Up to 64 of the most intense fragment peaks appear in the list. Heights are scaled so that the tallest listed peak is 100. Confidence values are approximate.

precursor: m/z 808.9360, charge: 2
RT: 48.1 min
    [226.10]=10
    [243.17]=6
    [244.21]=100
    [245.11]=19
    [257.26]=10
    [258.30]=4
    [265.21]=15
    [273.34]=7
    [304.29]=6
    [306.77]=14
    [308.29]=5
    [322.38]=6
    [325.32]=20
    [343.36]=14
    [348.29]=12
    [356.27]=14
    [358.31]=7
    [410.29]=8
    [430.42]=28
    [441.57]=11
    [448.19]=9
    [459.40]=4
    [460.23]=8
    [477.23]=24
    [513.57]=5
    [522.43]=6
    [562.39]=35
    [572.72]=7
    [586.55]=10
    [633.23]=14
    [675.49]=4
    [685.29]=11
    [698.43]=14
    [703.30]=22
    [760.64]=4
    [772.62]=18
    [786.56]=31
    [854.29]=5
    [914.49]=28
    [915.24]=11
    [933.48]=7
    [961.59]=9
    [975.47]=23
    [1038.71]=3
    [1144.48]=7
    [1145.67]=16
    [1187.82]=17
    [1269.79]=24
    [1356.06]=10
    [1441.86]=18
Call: LSM[+15.9949]ELLQEAGVSVPK
Match probability: 0.99
PTMs: oxidation on M3 | Formula: C70H121N17O24S | Calculated monoisotopic mass: 1615.8491 Da | Error: +5.2 ppm | Explained intensity: 56% | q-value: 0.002 | Source protein: Succinate--CoA ligase [ADP-forming] subunit beta, mitochondrial (Sucla2, Q9Z2I9) | Taxon: Mus musculus
Marked peaks:
| m/z | ion |
|---|---|
| 244.21 | y2 |
| 562.39 | a5 |
| 786.56 | y8 |
| 430.42 | y4 |
| 914.49 | y9 |
| 1269.79 | y12 |
| 477.23 | b4 |
| 703.30 | b6 |
| 325.32 | y3-H2O |
| 1187.82 | b11 |
| 343.36 | y3 |
| 348.29 | b3 |
| 685.29 | b6-H2O |
| 226.10 | y2-H2O |
| 586.55 | y6 |
| 460.23 | b4-NH3 |
| 675.49 | a6 |
| 459.40 | b4-H2O |

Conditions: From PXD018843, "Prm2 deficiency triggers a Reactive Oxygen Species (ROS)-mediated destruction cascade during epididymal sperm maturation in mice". This one is from Mus musculus. Proteolysis was carried out with trypsin. Tandem mass spectra were obtained on LTQ Orbitrap Elite by means of CID fragmentation. Fragment m/z values are accurate only to about 0.5.